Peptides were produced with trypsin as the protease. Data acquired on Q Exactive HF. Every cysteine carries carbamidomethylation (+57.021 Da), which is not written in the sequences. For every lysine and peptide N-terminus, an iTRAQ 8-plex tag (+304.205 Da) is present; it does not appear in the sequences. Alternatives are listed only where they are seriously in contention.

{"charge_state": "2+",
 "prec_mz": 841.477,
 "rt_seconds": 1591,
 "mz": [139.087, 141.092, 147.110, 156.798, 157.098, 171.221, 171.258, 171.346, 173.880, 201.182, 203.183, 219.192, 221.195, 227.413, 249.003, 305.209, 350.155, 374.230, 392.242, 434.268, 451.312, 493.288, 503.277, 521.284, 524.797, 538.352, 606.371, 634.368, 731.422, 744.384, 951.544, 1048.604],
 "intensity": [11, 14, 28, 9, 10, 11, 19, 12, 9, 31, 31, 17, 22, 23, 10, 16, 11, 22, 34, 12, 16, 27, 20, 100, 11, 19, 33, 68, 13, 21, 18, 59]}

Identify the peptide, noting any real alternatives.
  SELPPSTQSK: 99%

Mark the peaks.
305.21 (cleaved tag); 392.24 (b1); 451.31 (y1); 493.29 (a2); 503.28 (b2-H2O); 521.28 (b2); 524.80 (y7²⁺); 538.35 (y2); 606.37 (a3); 634.37 (b3); 731.42 (b4); 951.54 (y6); 1048.60 (y7)

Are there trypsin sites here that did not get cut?
Zero.